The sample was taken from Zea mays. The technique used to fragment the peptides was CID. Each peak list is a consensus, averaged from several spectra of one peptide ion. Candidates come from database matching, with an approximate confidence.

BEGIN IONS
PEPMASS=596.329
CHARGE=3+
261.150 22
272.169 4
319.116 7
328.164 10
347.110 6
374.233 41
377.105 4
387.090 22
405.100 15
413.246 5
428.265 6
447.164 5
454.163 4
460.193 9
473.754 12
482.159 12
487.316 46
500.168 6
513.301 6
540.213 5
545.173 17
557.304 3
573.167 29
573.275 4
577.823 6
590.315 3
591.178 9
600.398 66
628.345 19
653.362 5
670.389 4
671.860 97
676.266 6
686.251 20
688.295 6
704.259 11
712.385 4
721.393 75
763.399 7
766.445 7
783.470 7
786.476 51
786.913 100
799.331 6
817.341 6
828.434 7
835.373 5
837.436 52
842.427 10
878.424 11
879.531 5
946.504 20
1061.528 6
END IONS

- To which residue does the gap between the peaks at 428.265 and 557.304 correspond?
  The two peaks differ by 129.039; this matches glutamate (E), residue mass 129.043.

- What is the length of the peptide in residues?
  It contains 15 residues.

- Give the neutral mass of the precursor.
  That works out to 1785.965 Da: (m/z − 1.00728) × 3.

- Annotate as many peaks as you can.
  272.169 y2, 328.164 b3-H2O, 428.265 y3, 447.164 internal-STEE, 513.301 y8(2+), 557.304 y4, 577.823 y9(2+), 590.315 p-H2O(3+), 628.345 y10(2+), 653.362 y5-NH3, 670.389 y5, 671.860 y11(2+), 712.385 y12-H2O(2+), 721.393 y12(2+), 766.445 y6-NH3, 783.470 y6, 786.913 y13(2+), 828.434 y14-H2O(2+), 837.436 y14(2+), 879.531 y7-NH3

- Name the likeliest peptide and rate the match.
  LTMVSTEEILLERPR
Confidence in the match: 0.99

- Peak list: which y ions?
  y2, y3, y4, y5, y6, y8, y9, y10, y11, y12, y13 and y14.